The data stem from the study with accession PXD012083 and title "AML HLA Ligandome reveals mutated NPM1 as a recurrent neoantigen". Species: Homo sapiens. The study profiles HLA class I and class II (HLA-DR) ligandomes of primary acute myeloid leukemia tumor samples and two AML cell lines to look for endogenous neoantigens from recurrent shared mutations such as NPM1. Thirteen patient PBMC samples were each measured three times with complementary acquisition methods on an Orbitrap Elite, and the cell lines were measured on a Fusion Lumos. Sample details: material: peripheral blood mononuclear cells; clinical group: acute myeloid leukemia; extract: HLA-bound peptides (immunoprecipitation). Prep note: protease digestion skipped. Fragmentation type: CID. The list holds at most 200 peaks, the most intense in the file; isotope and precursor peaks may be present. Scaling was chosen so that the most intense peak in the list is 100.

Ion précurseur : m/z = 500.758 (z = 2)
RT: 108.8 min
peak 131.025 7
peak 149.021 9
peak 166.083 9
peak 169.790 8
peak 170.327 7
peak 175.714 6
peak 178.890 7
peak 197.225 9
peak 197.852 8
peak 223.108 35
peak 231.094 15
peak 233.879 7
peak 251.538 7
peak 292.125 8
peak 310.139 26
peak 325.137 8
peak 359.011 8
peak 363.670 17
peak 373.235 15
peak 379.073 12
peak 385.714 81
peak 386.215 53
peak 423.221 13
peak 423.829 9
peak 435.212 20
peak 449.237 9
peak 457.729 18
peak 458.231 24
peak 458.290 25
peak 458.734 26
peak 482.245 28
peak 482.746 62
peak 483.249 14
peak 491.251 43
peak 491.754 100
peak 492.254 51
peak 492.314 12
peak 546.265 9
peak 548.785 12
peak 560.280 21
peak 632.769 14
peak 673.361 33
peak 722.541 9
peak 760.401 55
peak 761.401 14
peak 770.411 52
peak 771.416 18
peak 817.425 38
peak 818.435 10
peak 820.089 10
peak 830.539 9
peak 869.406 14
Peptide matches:
1. ETPLHISGF: 99%
Share of listed intensity explained: 56%
Bond coverage: 7 of 8
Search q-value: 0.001
Order taken from the database: E1-T2
Annotation: 491.754 is precursor-H2O^2, 385.714 is y(7)^2, 760.401 is b(7)-H2O, 386.215 is y(7)^2 M+1, 770.411 is y(7), 492.254 is precursor-H2O^2 M+1, 817.425 is b(8)-H2O, 223.108 is y(2), 673.361 is y(6), 310.139 is y(3), 560.280 is y(5), 771.416 is y(7) M+1, 231.094 is b(2), 761.401 is b(7)-H2O M+1, 423.221 is y(4), 818.435 is b(8)-H2O M+1, 166.083 is y(1), 292.125 is y(3)-H2O